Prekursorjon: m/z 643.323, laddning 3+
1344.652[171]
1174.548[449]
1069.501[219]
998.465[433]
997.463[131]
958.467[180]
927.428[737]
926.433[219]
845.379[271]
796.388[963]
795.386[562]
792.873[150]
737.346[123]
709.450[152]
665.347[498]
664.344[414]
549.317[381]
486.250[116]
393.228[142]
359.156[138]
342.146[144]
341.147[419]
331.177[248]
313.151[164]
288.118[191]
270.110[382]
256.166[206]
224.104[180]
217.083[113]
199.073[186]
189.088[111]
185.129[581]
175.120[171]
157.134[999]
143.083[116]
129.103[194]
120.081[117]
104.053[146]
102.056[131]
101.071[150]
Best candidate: ALAAQEGISELTEEHW(+15.99)K (confidence 65%) / ALAAQEGISELTEEH(+15.99)WK (confidence 10%)
These differ only in where the modification sits.
Observed mass: 1926.947 Da
Marked peaks under the best match: immonium Q 101.071, immonium E 102.056, y1-18 129.103, a2 157.134, b2 185.129, b3 256.166, y2-18 331.177, y3 486.250, y12^2 737.346, y13-17^2 792.873, y6 845.379, y7 958.467, y8-18 1069.501, y9 1174.548, y11 1344.652

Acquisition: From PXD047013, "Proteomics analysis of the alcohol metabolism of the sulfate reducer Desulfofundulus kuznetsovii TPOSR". Organism: Desulfofundulus sp. TPOSR. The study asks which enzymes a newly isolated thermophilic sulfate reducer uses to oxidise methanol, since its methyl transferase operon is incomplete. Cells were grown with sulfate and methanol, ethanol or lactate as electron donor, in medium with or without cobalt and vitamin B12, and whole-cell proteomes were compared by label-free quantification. Recorded for this sample: strain: TPOSR (DSM 110707); genome: GCF_011393055.1; material: cells; treatment: lactate (20 mM) as electron donor; time: mid-exponential phase. Peptides were produced with trypsin as the protease. The fragmentation method was HCD, and the measurements were made on Orbitrap Exploris 480.